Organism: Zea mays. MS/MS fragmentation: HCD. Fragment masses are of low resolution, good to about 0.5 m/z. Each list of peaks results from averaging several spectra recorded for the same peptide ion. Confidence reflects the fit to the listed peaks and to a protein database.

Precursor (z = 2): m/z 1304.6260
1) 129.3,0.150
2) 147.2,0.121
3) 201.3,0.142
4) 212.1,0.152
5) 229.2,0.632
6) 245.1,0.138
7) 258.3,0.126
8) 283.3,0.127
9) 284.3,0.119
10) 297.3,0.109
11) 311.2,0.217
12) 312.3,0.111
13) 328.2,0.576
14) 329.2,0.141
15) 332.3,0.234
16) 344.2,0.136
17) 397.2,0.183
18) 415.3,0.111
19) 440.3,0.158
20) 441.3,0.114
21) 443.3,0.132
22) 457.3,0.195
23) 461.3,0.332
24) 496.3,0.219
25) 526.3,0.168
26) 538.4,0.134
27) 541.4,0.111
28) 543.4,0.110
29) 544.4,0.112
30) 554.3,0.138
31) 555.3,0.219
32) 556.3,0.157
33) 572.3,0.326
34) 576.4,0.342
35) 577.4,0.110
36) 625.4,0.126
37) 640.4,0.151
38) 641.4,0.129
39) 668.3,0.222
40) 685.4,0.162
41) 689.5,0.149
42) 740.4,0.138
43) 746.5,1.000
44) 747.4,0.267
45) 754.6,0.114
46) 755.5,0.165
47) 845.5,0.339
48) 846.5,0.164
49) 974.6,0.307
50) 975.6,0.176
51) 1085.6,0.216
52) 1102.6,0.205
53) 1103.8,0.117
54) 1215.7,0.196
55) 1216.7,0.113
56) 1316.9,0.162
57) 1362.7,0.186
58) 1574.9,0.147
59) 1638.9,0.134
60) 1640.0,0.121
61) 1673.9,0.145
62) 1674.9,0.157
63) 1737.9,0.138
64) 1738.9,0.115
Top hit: NNVEDISVVEM[Oxidation]FLQEVGLDEGQK (prob. 99%)
Modifications: oxidation on M11
Chemical formula: C111H178N28O42S
Calculated monoisotopic mass: 2607.2374 Da
Share of listed intensity explained: 72%
Order not fixed by the main ion series: S7-V8, E10-M11, G21-Q22
Matched peaks:
1) 129.3,0.150 unassigned
2) 147.2,0.121 y1
3) 201.3,0.142 a2
4) 212.1,0.152 b2-NH3
5) 229.2,0.632 b2
6) 245.1,0.138 unassigned
7) 258.3,0.126 y2-NH3
8) 283.3,0.127 unassigned
9) 284.3,0.119 unassigned
10) 297.3,0.109 unassigned
11) 311.2,0.217 b3-NH3
12) 312.3,0.111 unassigned
13) 328.2,0.576 b3
14) 329.2,0.141 unassigned
15) 332.3,0.234 y3
16) 344.2,0.136 unassigned
17) 397.2,0.183 unassigned
18) 415.3,0.111 unassigned
19) 440.3,0.158 b4-NH3
20) 441.3,0.114 unassigned
21) 443.3,0.132 y4-H2O
22) 457.3,0.195 b4
23) 461.3,0.332 y4
24) 496.3,0.219 unassigned
25) 526.3,0.168 unassigned
26) 538.4,0.134 unassigned
27) 541.4,0.111 unassigned
28) 543.4,0.110 unassigned
29) 544.4,0.112 a5
30) 554.3,0.138 b5-H2O
31) 555.3,0.219 b5-NH3
32) 556.3,0.157 unassigned
33) 572.3,0.326 b5
34) 576.4,0.342 y5
35) 577.4,0.110 y5 13C
36) 625.4,0.126 unassigned
37) 640.4,0.151 unassigned
38) 641.4,0.129 unassigned
39) 668.3,0.222 b6-NH3
40) 685.4,0.162 b6
41) 689.5,0.149 y6
42) 740.4,0.138 unassigned
43) 746.5,1.000 y7
44) 747.4,0.267 y7 13C
45) 754.6,0.114 b7-H2O
46) 755.5,0.165 b7-NH3 or y13^2+
47) 845.5,0.339 y8
48) 846.5,0.164 y8 13C
49) 974.6,0.307 y9
50) 975.6,0.176 y9 13C
51) 1085.6,0.216 y10-NH3
52) 1102.6,0.205 y10
53) 1103.8,0.117 y10 13C
54) 1215.7,0.196 y11
55) 1216.7,0.113 y11 13C
56) 1316.9,0.162 unassigned
57) 1362.7,0.186 y12
58) 1574.9,0.147 unassigned
59) 1638.9,0.134 y14
60) 1640.0,0.121 y14 13C
61) 1673.9,0.145 unassigned
62) 1674.9,0.157 unassigned
63) 1737.9,0.138 y15
64) 1738.9,0.115 y15 13C